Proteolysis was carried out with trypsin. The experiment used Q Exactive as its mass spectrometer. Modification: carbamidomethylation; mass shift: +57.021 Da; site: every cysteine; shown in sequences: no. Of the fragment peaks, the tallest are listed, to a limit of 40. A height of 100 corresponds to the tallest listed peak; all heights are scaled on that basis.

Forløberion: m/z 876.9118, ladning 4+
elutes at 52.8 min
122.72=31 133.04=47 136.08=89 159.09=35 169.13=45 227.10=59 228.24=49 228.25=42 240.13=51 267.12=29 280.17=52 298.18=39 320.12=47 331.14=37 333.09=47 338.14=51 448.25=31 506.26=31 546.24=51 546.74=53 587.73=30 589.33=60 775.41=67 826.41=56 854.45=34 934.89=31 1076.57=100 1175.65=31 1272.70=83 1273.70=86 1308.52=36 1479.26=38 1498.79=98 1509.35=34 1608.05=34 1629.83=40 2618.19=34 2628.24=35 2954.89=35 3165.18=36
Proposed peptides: {"CGDTSSSTVTLGCLVSSYMPEPVTVTWNSGALK": 0.90}
Modifications: only the fixed ones | Calculated monoisotopic mass: 3503.6259 Da | Explained intensity: 55% | Measured neutral mass: 3503.618 Da | Stretches of unproven order: C1-D3, T4-Y18, P20-E21, T24-T26, N28-K33
Interpreted peaks:
122.72=31 [n/a] 133.04=47 [a(1)] 136.08=89 [imm(Y)] 159.09=35 [imm(W)] 169.13=45 [n/a] 227.10=59 [n/a] 228.24=49 [n/a] 228.25=42 [n/a] 240.13=51 [n/a] 267.12=29 [n/a] 280.17=52 [int. PVT-18] 298.18=39 [int. PVT] 320.12=47 [int. SSY-18] 331.14=37 [int. LGC] 333.09=47 [b(3)] 338.14=51 [int. SSY] 448.25=31 [n/a] 506.26=31 [n/a] 546.24=51 [n/a] 546.74=53 [n/a] 587.73=30 [n/a] 589.33=60 [y(6)] 775.41=67 [y(7)] 826.41=56 [n/a] 854.45=34 [n/a] 934.89=31 [n/a] 1076.57=100 [y(10)] 1175.65=31 [y(11)] 1272.70=83 [y(12)] 1273.70=86 [y(12) 13C] 1308.52=36 [b(13)-18] 1479.26=38 [n/a] 1498.79=98 [y(14)] 1509.35=34 [n/a] 1608.05=34 [n/a] 1629.83=40 [y(15)] 2618.19=34 [n/a] 2628.24=35 [n/a] 2954.89=35 [n/a] 3165.18=36 [n/a]